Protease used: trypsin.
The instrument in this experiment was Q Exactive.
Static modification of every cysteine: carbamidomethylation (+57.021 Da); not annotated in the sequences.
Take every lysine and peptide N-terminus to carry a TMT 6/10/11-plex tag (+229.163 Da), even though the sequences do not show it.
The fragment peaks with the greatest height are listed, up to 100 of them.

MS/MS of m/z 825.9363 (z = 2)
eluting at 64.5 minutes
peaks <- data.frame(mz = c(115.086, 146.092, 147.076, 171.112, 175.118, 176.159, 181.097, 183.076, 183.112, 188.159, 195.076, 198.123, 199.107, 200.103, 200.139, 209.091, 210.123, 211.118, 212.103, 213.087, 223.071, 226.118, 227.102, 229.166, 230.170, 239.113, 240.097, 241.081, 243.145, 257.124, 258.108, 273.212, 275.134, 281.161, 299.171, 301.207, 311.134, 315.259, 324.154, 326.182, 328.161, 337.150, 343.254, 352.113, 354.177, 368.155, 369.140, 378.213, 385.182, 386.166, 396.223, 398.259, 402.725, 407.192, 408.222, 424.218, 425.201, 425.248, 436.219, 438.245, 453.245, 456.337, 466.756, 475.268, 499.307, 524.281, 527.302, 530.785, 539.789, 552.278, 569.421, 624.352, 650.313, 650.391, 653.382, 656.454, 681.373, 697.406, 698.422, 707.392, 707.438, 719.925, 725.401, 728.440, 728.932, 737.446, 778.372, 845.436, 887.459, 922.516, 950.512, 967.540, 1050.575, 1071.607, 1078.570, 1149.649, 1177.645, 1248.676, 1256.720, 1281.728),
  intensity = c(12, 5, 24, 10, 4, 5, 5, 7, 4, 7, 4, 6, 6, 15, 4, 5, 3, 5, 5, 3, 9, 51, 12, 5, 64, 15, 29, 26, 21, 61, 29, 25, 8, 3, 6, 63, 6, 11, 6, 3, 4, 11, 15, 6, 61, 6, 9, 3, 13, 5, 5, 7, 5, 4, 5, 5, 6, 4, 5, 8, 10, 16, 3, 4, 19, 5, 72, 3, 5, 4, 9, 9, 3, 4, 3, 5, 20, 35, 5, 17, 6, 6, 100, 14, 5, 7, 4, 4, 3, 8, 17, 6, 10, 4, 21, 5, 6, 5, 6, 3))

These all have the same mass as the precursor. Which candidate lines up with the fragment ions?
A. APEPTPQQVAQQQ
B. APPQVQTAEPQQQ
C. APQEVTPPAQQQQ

Candidate A, APEPTPQQVAQQQ. Series b and y, matched ions: 11 for A, 5 for B and 5 for C.

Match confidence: confident
What each peak is:
m/z 725.401: b5
m/z 527.302: b3
m/z 230.170: intact tag
m/z 301.207: b1
m/z 354.177: int. PQQ
m/z 257.124: y2-H2O
m/z 697.406: a5
m/z 258.108: y2-NH3
m/z 273.212: a1
m/z 147.076: y1
m/z 1078.570: b8
m/z 499.307: a3
m/z 950.512: b7
m/z 707.392: b5-H2O
m/z 385.182: y3-H2O
m/z 453.245: int. PQQV
m/z 1050.575: a8
m/z 624.352: b4
m/z 275.134: y2
m/z 922.516: a7
m/z 398.259: b2
m/z 425.201: int. PEPT
m/z 299.171: int. QVA
m/z 324.154: int. PEP
m/z 1177.645: b9
m/z 524.281: int. PQQVA
m/z 424.218: int. PTPQ
m/z 1149.649: a9
m/z 1248.676: b10
m/z 386.166: y3-NH3
m/z 552.278: int. PTPQQ
m/z 328.161: int. AQQ
m/z 650.313: int. PEPTPQ